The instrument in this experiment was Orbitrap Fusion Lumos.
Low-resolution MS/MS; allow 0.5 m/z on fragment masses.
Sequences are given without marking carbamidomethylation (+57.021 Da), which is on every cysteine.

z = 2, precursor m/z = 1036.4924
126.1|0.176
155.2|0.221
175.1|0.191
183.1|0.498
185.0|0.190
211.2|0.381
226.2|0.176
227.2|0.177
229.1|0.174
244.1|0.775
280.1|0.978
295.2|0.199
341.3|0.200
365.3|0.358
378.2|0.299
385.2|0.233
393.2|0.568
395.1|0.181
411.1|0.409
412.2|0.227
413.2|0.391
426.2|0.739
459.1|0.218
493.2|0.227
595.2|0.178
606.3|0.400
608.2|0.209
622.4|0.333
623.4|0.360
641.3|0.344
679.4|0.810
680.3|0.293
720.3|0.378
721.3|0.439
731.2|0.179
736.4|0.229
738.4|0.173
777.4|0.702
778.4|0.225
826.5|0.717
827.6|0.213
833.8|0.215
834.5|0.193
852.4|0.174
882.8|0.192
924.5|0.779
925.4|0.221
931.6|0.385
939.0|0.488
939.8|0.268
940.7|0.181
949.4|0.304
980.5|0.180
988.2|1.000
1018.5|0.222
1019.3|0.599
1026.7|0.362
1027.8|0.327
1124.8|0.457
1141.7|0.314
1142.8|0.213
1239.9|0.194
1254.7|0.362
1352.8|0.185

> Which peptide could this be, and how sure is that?
  LPS(ph)INDLDSIFGPVLS(ph)PK	99%

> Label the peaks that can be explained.
244.1  y2 +PK
411.1  y3 +S(ph)
623.4  y5 +VL
777.4  y7 +GP
924.5  y8 +F
1124.8  y10 +SI
931.6  y16++
211.2  b2 +LP
378.2  b3 +S(ph)
226.2  y2-H2O
227.2  y2-NH3
426.2  y4-H3PO4
679.4  y7-H3PO4
826.5  y8-H3PO4
1254.7  y12-H3PO4
280.1  b3-H3PO4
393.2  b4-H3PO4
1018.5  b9-NH3
183.1  a2
622.4  y6-H3PO4 or b6-H3PO4
720.3  b6 or y6
1352.8  y12 or b12
680.3  y7-H3PO4 iso1
778.4  y7 iso1
827.6  y8-H3PO4 iso1
925.4  y8 iso1

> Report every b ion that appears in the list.
b2 and b3.

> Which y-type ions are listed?
y2, y3, y5, y7, y8, y10 and y16.